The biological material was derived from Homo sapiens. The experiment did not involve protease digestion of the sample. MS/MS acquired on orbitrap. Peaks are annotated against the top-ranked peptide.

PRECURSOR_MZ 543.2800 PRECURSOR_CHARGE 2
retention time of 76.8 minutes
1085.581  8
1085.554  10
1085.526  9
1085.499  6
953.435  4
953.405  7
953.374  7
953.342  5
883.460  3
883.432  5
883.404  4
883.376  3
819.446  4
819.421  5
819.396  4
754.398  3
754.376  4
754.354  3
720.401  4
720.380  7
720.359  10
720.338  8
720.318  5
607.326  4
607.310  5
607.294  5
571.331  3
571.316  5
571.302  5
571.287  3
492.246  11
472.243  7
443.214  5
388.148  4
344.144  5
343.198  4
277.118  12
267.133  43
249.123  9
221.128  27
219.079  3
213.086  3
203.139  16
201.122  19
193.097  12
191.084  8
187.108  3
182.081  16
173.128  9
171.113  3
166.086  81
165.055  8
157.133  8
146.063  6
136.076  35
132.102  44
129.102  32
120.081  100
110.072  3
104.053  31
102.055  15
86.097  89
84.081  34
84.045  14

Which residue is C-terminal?
Phenylalanine [F].

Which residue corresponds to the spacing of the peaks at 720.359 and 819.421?
The spacing comes out at 99.062. That corresponds to valine (V), residue mass 99.068.

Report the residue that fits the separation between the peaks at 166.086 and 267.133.
Gap of 101.047 observed, consistent with residue mass 101.048 for threonine (T).

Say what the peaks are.
| m/z | ion |
|---|---|
| 84.045 | imm(E-H2O) |
| 84.081 | imm(K-NH3) |
| 102.055 | imm(E) |
| 120.081 | imm(F) |
| 166.086 | y1 |
| 221.128 | a2 |
| 249.123 | b2 |
| 267.133 | y2 |
| 343.198 | int KDV |
| 344.144 | int DVE |
| 443.214 | int DVEV |
| 472.243 | int KDVE |
| 492.246 | b4 |
| 720.359 | b6 |
| 819.421 | b7 |
| 1085.554 | parent |

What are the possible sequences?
{"TFKDVEVTF": "98%"}

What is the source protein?
Zinc finger protein 445 (ZNF445, P59923), residues 235 to 243.

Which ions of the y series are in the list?
y1 and y2.

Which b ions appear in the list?
b2, b4, b6 and b7.

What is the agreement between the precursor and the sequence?
Using the theoretical m/z of 543.2793, one obtains an error of +1.3 ppm.